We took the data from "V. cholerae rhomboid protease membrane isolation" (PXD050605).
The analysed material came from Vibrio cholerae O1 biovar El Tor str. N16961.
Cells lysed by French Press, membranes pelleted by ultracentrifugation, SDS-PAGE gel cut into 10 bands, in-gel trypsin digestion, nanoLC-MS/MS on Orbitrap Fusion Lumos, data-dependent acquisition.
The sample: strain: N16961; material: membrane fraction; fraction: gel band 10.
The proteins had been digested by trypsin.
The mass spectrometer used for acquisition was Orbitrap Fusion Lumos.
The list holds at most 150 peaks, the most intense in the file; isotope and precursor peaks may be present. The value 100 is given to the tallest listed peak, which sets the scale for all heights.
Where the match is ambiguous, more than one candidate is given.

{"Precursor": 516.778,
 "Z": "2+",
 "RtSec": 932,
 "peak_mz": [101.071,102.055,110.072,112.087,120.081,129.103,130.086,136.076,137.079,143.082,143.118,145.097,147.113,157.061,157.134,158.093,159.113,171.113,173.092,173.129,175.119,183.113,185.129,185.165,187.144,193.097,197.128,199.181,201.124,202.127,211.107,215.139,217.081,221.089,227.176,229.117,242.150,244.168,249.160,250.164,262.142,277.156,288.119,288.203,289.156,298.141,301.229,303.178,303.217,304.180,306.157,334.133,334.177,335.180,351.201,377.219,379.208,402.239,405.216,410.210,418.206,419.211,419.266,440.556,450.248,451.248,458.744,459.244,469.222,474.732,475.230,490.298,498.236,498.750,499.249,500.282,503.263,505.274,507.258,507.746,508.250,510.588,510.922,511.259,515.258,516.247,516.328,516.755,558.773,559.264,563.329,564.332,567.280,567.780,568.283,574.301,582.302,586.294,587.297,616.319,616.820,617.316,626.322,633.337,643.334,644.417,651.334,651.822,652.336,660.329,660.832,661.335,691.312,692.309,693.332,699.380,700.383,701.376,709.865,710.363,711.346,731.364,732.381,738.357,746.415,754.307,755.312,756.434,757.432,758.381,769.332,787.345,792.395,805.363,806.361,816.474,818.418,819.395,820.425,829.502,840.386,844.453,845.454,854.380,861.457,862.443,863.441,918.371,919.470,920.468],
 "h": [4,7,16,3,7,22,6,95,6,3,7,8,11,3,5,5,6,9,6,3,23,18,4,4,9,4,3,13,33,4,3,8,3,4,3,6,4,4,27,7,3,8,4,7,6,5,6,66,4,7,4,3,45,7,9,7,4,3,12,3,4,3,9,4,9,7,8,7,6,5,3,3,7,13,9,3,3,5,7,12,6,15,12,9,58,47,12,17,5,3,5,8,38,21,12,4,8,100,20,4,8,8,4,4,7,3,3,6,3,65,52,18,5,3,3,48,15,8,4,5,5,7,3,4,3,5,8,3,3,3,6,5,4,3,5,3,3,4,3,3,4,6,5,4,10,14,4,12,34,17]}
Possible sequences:
  LGYIAPDQR, very high
PTMs: none
Matched intensity: 34%
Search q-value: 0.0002
Organism: Vibrio cholerae
Observed mass: 1031.541 Da
Order not shown by the fragments: A5-P6
Peak identities: 175.12 [y1], 303.18 [y2], 418.21 [y3], 586.29 [y5], 699.38 [y6], 862.44 [y7], 919.47 [y8], 171.11 [b2], 334.18 [b3], 158.09 [y1-NH3], 498.24 [y4-NH3], 143.12 [a2], 405.22 [int(GYIA)], 101.07 [immonium Q], 112.09 [immonium R-NH3], 136.08 [immonium Y], 137.08 [immonium Y iso1], 304.18 [y2 iso1], 335.18 [b3 iso1], 587.30 [y5 iso1], 700.38 [y6 iso1], 863.44 [y7 iso1], 920.47 [y8 iso1]